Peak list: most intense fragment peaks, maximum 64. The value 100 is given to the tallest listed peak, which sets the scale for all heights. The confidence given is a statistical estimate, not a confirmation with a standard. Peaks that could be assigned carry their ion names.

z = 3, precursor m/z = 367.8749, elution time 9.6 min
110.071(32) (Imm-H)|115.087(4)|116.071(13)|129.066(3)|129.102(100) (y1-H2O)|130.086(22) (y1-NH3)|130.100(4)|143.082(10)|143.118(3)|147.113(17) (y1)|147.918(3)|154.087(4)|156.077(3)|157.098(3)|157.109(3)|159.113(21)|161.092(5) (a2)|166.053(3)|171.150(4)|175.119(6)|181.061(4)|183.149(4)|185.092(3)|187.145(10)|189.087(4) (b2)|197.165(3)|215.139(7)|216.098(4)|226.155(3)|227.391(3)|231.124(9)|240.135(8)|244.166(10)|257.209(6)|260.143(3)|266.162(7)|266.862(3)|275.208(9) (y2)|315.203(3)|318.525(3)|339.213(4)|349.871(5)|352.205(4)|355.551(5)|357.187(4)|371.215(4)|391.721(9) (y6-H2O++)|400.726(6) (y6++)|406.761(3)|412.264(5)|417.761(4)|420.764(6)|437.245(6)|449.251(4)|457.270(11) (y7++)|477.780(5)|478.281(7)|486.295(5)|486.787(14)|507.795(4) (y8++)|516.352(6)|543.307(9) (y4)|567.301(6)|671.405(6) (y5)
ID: STLEKHMKK
Match confidence: 99%
Alternative assignments: nothing close
Mods: none
Elemental formula: C47H84N14O14S
Precursor error: +1.5 ppm
Matched intensity: 46%
Precursor neutral mass: 1100.603 Da
Stretches of unproven order: H6-M7

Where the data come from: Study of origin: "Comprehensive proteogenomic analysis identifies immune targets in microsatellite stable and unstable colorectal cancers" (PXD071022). Source organism: Homo sapiens. Sample conditions: material: primary tumor tissue (colon); clinical group: colorectal adenocarcinoma; extract: HLA class I peptides (W6/32 immunoprecipitation). The analysis was done without digesting the sample with a protease. These spectra were measured on Orbitrap Ascend.